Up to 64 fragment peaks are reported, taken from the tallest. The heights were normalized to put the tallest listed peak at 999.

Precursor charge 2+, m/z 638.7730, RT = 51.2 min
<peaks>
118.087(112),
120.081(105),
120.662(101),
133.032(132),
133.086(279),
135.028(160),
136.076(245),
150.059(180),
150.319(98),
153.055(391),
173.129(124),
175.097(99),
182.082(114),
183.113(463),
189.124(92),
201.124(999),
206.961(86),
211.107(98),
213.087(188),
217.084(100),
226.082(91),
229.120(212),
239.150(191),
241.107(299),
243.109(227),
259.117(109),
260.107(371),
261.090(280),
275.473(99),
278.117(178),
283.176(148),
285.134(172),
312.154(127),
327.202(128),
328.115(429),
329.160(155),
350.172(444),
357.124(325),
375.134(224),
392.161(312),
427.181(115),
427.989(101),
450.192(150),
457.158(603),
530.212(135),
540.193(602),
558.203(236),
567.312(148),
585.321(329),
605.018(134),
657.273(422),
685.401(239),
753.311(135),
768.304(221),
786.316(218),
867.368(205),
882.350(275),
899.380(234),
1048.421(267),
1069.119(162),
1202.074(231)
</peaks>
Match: EVPDDETVNQM - 99%
Molecular formula: C51H81N13O23S | Mass error: +2.0 ppm | Backbone bonds with an ion: 5 of 10 | Measured neutral mass: 1275.531 Da
Labelled peaks:
* 150.059 = y1
* 201.124 = a2
* 211.107 = b2-H2O
* 229.120 = b2
* 260.107 = y2-H2O
* 261.090 = y2-NH3
* 278.117 = y2
* 312.154 = internal-VPD
* 328.115 = internal-PDD
* 375.134 = y3-NH3
* 392.161 = y3
* 427.181 = internal-VPDD
* 457.158 = internal-PDDE
* 558.203 = internal-PDDET
* 657.273 = internal-PDDETV
* 768.304 = b7-H2O
* 786.316 = b7
* 867.368 = b8-H2O
* 1048.421 = y9

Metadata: Sample organism: Homo sapiens. Sample conditions: material: primary tumor tissue (colon); clinical group: colorectal adenocarcinoma; extract: HLA class I peptides (W6/32 immunoprecipitation). Note that the peptides were measured with no protease digestion. The instrument was Orbitrap Ascend.